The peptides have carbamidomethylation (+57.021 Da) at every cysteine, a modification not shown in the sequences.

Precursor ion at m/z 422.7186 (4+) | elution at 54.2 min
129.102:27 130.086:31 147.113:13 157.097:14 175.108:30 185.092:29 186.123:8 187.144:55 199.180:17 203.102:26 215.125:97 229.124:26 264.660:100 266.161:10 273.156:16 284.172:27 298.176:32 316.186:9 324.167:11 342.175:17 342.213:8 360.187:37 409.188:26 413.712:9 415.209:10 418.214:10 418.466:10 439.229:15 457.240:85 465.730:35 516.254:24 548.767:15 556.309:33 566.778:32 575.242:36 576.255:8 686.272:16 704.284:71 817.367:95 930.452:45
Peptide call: SGKSPVTTLLECMHK (very high)
Calculated mass: 1686.8433 Da
Mass error: +1.2 ppm
Intensity explained: 74%
From protein: Double-stranded RNA-specific adenosine deaminase (ADAR, P55265)
Specificity: one end was not made by the enzyme
Order taken from the database: S1-K3
Peak annotations: y6 817.367, b5 457.240, y5 704.284, y7 930.452, b4 360.187, y4 575.242, y7++ 465.730, b6 556.309, int. PVT 298.176, y9++ 566.778, y1-NH3 130.086, int. TT-CO 175.108, int. SP 185.092, y2 284.172, y1-H2O 129.102, b5++ 229.124, y6++ 409.188, int. TT 203.102, y8++ 516.254, b4-H2O 342.175, y5-H2O 686.272, b3 273.156, b5-H2O 439.229, int. SP-CO 157.097, y1 147.113, prec-NH3++++ 418.466, y3 415.209, prec-H2O++++ 418.214, y2-H2O 266.161, int. TTL 316.186, int. GK 186.123

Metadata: Taxonomy: Homo sapiens. Experimental condition: strain: HEK-293T; material: cells. The protease used was trypsin. For these measurements the instrument was Q Exactive and fragmentation was done by HCD.